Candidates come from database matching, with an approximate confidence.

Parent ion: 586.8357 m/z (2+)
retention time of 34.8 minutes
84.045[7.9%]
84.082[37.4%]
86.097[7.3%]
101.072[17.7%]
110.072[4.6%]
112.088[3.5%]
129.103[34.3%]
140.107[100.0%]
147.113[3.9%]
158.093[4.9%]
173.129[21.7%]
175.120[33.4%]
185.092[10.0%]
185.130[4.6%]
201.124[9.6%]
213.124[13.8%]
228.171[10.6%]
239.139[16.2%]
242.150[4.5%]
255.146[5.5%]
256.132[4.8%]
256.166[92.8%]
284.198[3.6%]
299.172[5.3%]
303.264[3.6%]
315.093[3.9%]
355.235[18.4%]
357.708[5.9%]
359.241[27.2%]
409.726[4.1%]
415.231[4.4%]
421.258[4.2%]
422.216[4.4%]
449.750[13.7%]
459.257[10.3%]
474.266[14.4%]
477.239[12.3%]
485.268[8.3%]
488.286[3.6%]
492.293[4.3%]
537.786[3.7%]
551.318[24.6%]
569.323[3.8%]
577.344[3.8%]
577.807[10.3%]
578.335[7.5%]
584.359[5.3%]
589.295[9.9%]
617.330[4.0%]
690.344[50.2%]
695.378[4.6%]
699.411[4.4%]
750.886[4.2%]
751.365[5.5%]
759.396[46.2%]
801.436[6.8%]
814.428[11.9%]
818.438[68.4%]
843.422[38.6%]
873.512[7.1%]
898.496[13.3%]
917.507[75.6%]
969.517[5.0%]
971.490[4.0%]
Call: AK(prop)VKTDDIAR
Est. probability: 90%
PTMs: propionylation on K2; Chemical formula: C50H89N15O17; Precursor error: +0.6 ppm; Explained intensity: 52%; Backbone bonds with an ion: 8 of 9; Organism: Homo sapiens; Order not fixed by the main ion series: I8-A9
What each peak is: 84.08 immonium K-NH3 | 86.10 immonium L/I | 112.09 immonium R-NH3 | 158.09 y1-NH3 | 175.12 y1 | 185.13 IA internal | 228.17 a2 | 239.14 b2-NH3 | 256.17 b2 | 284.20 K(prop)V internal | 355.24 b3 | 359.24 y3 | 409.73 y7^2+ | 459.26 y8^2+ | 474.27 y4 | 551.32 y9^2+ | 589.30 y5 | 690.34 y6 | 699.41 b6 | 814.43 b7 | 818.44 y7 | 917.51 y8

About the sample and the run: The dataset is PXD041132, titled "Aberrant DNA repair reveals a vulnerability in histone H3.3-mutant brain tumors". The biological source of the sample is Homo sapiens. The sample: strain: U2OS; material: cells (histone gel bands from total extract). The protease here was trypsin. Acquired on Q Exactive HF with HCD.